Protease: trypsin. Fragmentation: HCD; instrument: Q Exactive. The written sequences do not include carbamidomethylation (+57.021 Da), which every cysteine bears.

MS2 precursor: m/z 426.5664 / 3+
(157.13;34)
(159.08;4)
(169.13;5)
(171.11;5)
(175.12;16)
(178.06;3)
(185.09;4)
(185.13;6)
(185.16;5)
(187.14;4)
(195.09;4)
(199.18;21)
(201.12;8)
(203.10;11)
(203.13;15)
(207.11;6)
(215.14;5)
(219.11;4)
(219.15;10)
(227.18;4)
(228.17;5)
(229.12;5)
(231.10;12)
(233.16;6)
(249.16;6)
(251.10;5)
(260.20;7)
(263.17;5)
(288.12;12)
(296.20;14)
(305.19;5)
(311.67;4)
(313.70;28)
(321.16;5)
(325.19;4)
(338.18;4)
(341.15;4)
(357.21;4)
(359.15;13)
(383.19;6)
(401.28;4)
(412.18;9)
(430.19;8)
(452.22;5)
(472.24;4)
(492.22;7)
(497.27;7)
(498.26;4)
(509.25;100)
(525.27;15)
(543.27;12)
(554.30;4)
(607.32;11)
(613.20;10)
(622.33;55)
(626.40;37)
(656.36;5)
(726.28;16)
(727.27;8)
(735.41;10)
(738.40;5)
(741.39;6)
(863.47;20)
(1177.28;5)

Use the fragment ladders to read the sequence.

Given a precursor m/z of 426.5664 and a charge of 3+, the neutral mass equals 1276.677 Da.

y series read C-terminus first; origin at water plus a proton (19.018):
y1 175.12: +156.10 = R
y2 338.18: +163.06 = Y
y3 452.22: +114.04 = N
y4 509.25: +57.03 = G
y5 622.33: +113.08 = L/I
y6 735.41: +113.08 = L/I
y? 863.47: +128.06 = perhaps Q, or A + G (order unknown)
Mass difference, last y ion to MH+: 414.21 = an unassigned stretch

b series, read from the N-terminus, beginning at a proton (1.007):
b2 185.13: +184.12 = perhaps A + L/I (order unknown)
b? 472.24: +287.11 = perhaps T + W (order unknown)
b? 543.27: +71.03 = A
b? 656.36: +113.09 = L/I

Given the precursor mass, the b ion at 185.13 and the y ion at 863.47 break bonds that are 230.09 apart: perhaps E + T, or M + V (order unknown)
Given the precursor mass, the b ion at 472.24 and the y ion at 863.47 break bonds that are 57.02 apart: G

Result: [184.12 Da][230.09 Da]GALLGNYR, incomplete where a mass is shown. Leu and Ile weigh the same, so both are written L.

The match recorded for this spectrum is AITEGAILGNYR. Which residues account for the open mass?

- AI: calculated 184.121, observed 184.12
- TE: calculated 230.090, observed 230.09
Its calculated mass is 1276.678 Da, and the precursor gives 1276.677.

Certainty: 99%
Fragment ions:
- a2, 157.13
- internal-LG, 171.11
- y1, 175.12
- b2, 185.13
- internal-IT-CO, 187.14
- internal-IL-CO, 199.18
- internal-TE-CO, 203.10
- internal-IT, 215.14
- internal-IL, 227.18
- internal-TE, 231.10
- internal-TEG, 288.12
- y5++, 311.67
- y2-NH3, 321.16
- y2, 338.18
- internal-TEGA, 359.15
- y3, 452.22
- b5, 472.24
- y4-NH3, 492.22
- y4, 509.25
- b6-H2O, 525.27
- b6, 543.27
- y5, 622.33
- b7, 656.36
- y6, 735.41
- y8, 863.47